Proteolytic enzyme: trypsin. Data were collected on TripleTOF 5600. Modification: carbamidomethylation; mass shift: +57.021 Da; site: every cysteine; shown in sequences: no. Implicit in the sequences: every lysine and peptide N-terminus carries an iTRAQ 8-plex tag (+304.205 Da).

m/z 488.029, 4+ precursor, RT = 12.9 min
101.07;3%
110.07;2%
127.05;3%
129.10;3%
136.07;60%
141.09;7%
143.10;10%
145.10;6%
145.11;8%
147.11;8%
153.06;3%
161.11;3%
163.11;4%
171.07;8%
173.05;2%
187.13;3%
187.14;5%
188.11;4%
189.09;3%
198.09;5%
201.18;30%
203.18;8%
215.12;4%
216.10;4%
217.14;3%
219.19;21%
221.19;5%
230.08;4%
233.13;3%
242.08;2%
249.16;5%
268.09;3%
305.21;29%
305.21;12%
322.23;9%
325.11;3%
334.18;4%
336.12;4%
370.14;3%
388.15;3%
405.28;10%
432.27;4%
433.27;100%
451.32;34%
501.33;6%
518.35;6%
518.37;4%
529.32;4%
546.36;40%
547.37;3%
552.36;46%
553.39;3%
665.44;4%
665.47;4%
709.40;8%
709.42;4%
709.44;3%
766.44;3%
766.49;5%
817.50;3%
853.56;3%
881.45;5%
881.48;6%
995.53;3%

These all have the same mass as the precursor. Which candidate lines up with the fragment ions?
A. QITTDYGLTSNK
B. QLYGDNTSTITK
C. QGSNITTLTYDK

Answer: B
The matched b and y ions number 3 for A, 10 for B and 2 for C.

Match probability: 0.99
Fragment ions:
451.32  y1
552.36  y2
665.44  y3
766.49  y4
433.27  b1
546.36  b2
709.42  b3
766.44  b4
881.48  b5
995.53  b6
529.32  b2-NH3
405.28  a1
518.35  a2
171.07  int(TS-H2O)
173.05  int(GD)
189.09  int(TS)
198.09  int(NT-H2O)
216.10  int(NT)
230.08  int(DN)
334.18  int(LYG)
336.12  int(YGD)
101.07  imm(Q)
136.07  imm(Y)
305.21  whole tag